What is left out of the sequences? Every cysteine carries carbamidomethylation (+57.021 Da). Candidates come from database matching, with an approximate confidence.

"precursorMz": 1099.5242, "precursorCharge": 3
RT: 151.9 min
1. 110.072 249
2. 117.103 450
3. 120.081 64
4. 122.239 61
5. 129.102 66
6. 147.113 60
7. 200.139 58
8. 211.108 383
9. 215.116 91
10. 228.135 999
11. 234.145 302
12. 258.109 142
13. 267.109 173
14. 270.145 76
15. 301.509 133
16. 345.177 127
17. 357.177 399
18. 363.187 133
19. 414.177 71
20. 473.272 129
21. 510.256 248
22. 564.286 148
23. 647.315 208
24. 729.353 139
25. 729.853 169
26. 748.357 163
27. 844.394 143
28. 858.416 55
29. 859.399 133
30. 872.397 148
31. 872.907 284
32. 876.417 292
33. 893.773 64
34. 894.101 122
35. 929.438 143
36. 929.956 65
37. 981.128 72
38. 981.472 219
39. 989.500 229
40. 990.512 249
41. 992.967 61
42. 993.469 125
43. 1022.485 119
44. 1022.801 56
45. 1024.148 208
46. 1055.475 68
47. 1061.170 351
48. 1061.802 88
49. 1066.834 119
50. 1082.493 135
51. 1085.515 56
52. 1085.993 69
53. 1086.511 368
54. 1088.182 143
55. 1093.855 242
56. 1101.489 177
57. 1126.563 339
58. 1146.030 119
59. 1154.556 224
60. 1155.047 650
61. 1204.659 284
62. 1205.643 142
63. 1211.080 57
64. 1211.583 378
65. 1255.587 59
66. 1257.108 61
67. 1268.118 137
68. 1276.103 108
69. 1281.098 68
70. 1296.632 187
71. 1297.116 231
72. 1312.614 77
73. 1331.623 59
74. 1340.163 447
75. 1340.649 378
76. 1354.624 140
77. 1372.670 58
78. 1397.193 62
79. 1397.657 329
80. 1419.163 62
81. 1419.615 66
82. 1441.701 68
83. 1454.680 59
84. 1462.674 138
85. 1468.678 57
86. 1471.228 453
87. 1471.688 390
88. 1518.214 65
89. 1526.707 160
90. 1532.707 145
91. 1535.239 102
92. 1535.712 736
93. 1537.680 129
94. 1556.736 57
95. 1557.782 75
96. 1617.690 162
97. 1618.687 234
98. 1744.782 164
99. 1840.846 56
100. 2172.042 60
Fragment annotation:
y1: 147.113
y2: 234.145
y3: 363.187
y4: 510.256
y5: 647.315
y6: 748.357
y10: 1255.587
y12^2: 729.353
y16^2: 872.397
y18^2: 992.967
y27^2: 1535.239
b2: 228.135
b3: 357.177
b8: 876.417
b9: 989.500
b10: 1126.563
b11: 1312.614
b20^2: 1085.993
b21^2: 1154.556
b22^2: 1211.080
y1-H2O: 129.102
y3-H2O: 345.177
y27-NH3^2: 1526.707
b2-NH3: 211.108
b8-H2O: 858.416
b8-NH3: 859.399
b21-NH3^2: 1146.030
a2: 200.139
parent-NH3^3: 1093.855
HFE internal: 414.177
Imm-H: 110.072
Imm-F: 120.081
y12^2 iso1: 729.853
y16^2 iso1: 872.907
b9 iso1: 990.512
y18^2 iso1: 993.469
Likeliest peptide: VQEFDSGLLHWQLGGGDTTEHIQTHFESK [99%]
Chemical formula: C146H214N40O48
Share of listed intensity explained: 38%
Bonds covered: 18 of 28
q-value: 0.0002
Source protein: AT-rich interaction domain 1B (ARID1B, A0A8V0XLF1)
Residues: 1878-1906
Measured neutral mass: 3295.551 Da
Residues whose order the peaks leave open: V1-Q2, F4-L8, Q12-L13, G14-D17

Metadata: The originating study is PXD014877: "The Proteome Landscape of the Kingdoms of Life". Sample conditions: organism: Gallus gallus; fraction: high-pH fraction 7. The sample was digested using trypsin. Instrument: Q Exactive, HCD.